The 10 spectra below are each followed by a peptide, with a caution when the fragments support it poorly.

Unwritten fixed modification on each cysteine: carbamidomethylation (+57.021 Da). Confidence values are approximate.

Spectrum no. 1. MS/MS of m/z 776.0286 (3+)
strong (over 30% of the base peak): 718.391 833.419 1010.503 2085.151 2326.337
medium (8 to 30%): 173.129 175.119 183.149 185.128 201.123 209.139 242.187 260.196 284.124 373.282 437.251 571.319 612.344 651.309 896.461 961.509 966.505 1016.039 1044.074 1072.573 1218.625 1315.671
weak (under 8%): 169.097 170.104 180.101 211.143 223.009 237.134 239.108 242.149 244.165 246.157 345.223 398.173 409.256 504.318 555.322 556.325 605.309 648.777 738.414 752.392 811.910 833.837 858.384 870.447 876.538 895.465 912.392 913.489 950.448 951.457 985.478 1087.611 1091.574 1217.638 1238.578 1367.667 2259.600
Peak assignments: nothing assigned
Assignment: none found

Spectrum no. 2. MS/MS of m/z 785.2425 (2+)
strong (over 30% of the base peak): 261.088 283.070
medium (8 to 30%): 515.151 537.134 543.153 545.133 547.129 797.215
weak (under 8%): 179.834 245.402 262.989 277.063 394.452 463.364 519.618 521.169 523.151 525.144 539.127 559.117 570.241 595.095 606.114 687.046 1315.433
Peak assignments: nothing assigned
Assignment: no confident match

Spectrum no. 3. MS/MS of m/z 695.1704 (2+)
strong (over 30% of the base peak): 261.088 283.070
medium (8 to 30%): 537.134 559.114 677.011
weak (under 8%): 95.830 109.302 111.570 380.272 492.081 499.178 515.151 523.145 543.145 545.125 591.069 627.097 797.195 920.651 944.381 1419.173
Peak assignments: nothing assigned
Assignment: unidentified

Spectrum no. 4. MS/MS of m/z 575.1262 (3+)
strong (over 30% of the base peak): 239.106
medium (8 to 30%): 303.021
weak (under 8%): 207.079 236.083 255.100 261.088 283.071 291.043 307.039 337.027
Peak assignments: nothing assigned
Assignment: unknown

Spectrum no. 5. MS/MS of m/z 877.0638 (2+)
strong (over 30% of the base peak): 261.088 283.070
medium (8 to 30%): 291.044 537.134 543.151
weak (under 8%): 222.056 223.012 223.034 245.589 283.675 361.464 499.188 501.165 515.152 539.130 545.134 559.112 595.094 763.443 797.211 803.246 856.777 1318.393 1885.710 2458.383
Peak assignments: nothing assigned
Assignment: none found

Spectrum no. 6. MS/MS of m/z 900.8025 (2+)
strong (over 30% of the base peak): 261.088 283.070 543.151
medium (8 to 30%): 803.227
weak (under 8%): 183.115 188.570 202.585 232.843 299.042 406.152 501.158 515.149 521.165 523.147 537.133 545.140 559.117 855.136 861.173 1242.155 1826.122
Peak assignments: nothing assigned
Assignment: no peptide assigned

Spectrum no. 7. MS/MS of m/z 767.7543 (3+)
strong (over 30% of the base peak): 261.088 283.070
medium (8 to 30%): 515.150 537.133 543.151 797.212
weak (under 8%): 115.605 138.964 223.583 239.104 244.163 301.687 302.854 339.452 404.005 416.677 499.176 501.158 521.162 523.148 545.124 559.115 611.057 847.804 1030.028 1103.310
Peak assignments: nothing assigned
Assignment: not identified

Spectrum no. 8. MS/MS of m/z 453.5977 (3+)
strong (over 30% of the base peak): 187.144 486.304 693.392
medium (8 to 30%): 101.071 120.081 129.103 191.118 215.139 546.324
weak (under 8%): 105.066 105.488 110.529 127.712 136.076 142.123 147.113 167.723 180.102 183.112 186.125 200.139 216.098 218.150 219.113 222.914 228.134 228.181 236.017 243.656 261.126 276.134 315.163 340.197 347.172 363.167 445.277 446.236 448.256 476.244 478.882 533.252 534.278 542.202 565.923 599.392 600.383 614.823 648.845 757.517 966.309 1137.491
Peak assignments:
mz,ion
101.071,Q immonium
120.081,F immonium
129.103,y(1)-H2O
147.113,y(1)
191.118,a(2)
219.113,b(2)
243.656,y(5)(2+)
340.197,int(PGGK)
347.172,b(3)
446.236,b(4)
486.304,y(5)
599.392,y(6)
Assignment: AFQVSQVLPGGKK (prob. 85%)
Bond coverage: 6 of 12
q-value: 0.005
Protein: Putative Mg-chelatase subunit (NVIE_008220, A0A060HIB4)
Protein's organism: Nitrososphaera viennensis

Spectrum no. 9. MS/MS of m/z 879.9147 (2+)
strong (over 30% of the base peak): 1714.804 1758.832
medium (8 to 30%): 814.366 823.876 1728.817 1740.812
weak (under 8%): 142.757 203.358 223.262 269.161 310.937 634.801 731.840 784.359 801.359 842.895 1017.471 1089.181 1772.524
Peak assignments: nothing assigned
Assignment: no reliable match

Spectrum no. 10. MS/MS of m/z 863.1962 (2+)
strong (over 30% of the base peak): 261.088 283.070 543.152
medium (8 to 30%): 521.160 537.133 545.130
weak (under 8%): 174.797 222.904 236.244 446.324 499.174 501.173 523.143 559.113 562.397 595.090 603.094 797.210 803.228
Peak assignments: nothing assigned
Assignment: no confident match

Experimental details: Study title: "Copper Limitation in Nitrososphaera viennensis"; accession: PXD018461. The sample analysed here came from Nitrososphaera viennensis EN76. The study examines how the soil ammonia-oxidizing archaeon Nitrososphaera viennensis responds to copper limitation induced by the chelator TETA. Transcriptomics compared copper-limited and copper-replete cultures. Proteomics covered only two copper-limited cultures harvested on day 13, with no control proteomes. The protein sample was treated with trypsin for digestion. These spectra were measured on Q Exactive Plus. Fragment peaks have been charge-reduced to 1+ wherever their charge could be determined.